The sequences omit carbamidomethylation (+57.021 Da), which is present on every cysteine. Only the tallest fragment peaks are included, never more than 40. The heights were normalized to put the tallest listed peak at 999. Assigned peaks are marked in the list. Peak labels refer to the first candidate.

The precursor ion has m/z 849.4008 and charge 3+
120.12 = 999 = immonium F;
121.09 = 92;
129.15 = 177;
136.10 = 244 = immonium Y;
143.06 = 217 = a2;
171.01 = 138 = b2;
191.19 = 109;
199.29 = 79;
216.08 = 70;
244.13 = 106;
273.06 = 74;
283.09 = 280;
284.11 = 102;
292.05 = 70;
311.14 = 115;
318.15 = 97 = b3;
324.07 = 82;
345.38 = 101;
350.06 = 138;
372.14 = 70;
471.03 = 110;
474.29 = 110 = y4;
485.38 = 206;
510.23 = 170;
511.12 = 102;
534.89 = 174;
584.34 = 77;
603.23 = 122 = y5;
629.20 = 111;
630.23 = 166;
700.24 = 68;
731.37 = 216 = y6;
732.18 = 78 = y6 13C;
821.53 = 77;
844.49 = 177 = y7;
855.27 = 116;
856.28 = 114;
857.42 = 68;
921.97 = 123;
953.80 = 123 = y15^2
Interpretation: GLFYCM(ox)WM(ox)QDKPLLQEELGR, probability 0.90
Molecular formula: C113H172N28O33S3
Calculated mass: 2545.1804 Da
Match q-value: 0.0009
Observed mass: 2545.181 Da
Stretches of unproven order: G1-L2, Y4-C5, M6-L13, E17-R20

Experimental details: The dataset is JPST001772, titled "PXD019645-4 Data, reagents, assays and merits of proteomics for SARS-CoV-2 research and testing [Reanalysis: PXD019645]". Digest: trypsin. Instrument of acquisition: Orbitrap Fusion Lumos. MS2 resolution: low (0.5 m/z tolerance).